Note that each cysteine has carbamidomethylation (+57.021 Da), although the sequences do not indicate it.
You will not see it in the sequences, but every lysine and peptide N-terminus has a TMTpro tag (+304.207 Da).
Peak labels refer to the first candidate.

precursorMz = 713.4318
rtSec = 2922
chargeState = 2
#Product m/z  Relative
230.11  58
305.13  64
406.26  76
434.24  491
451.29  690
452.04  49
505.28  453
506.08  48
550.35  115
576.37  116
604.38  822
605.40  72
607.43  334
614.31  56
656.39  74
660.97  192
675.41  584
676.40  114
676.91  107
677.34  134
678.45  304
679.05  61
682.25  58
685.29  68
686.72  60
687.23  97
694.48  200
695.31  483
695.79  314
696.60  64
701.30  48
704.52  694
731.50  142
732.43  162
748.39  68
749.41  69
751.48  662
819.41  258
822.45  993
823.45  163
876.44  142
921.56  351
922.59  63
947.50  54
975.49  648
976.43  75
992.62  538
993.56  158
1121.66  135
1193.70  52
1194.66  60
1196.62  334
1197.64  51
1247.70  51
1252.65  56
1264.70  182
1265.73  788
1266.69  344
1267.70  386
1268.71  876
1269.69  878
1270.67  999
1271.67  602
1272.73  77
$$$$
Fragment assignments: a1 406.26, b1 434.24, y1 451.29, b2 505.28, b2 13C 506.08, y2 550.35, a3 576.37, b3 604.38, b3 13C 605.40, y3 607.43, b4 675.41, y4-NH3 677.34, y4 694.48, precursor-H2O^2 704.52, b5 732.43, y5 751.48, b6 819.41, y6 822.45, y6 13C 823.45, b7 876.44, y7 921.56, y7 13C 922.59, a8 947.50, b8 975.49, b8 13C 976.43, y8 992.62, y8 13C 993.56
Best hit: EAVAGSGVK
Probability: 99%
Theoretical neutral mass: 1424.8484 Da
Precursor error: +0.4 ppm
Matched intensity: 52%
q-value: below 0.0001
From protein: Deoxyribose-phosphate aldolase (KY5_5046c, A0A291QF07)
Location: 107-115
Observed mass: 1424.849 Da

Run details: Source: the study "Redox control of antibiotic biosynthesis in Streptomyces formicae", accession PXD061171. The sample comes from Streptomyces formicae. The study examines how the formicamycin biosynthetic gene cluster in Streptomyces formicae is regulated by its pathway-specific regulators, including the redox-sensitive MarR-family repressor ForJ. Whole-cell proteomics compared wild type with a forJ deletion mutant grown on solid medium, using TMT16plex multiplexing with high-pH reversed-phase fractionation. Sample details: material: whole-cell biomass; medium: SFM agar; time: 5 days growth. The proteins were cleaved with trypsin. Recorded with CID fragmentation (instrument: Orbitrap Eclipse). Expect fragment mass errors of up to 0.5 m/z.